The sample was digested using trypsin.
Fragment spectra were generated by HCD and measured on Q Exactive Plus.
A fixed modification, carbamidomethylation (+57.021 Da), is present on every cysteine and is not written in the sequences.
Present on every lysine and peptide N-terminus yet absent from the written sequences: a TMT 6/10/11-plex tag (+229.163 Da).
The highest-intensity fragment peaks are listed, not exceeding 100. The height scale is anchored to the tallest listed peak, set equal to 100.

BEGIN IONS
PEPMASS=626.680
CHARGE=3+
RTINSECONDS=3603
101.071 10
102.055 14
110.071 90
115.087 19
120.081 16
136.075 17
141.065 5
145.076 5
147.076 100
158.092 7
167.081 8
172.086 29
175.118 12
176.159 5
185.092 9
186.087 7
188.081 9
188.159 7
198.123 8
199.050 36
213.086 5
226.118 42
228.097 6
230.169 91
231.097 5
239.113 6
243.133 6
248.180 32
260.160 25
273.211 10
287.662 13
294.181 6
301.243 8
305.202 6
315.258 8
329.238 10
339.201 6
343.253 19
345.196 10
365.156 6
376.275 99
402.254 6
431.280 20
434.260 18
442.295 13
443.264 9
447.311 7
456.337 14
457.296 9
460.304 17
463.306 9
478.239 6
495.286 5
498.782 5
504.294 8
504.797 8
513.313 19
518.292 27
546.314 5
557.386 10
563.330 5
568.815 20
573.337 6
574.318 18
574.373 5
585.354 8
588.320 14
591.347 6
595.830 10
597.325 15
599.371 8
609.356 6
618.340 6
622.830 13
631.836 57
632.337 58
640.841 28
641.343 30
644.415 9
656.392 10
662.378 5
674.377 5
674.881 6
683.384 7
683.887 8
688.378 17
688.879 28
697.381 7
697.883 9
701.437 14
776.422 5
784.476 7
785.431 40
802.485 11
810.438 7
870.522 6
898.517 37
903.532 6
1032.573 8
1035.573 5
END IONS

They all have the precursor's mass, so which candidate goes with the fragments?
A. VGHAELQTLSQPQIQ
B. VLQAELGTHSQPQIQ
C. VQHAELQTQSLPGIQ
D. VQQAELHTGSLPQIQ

Option D, VQQAELHTGSLPQIQ.

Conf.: 99%
Peaks accounted for: imm Q at 101.071, imm E at 102.055, imm H at 110.071, y1 at 147.076, whole tag at 230.169, y2-NH3 at 243.133, y2 at 260.160, a1 at 301.243, b1 at 329.238, int. LPQ at 339.201, b2 at 457.296, b7++ at 518.292, b8++ at 568.815, b3 at 585.354, b9-H2O++ at 588.320, b9++ at 597.325, b10-H2O++ at 631.836, b10-H2O++ isotope at 632.337, b10++ at 640.841, b10++ isotope at 641.343, b4 at 656.392, b11-H2O++ at 688.378, b11-H2O++ isotope at 688.879, b11++ at 697.381, b11++ isotope at 697.883, b5 at 785.431, a6 at 870.522, b6 at 898.517, b7 at 1035.573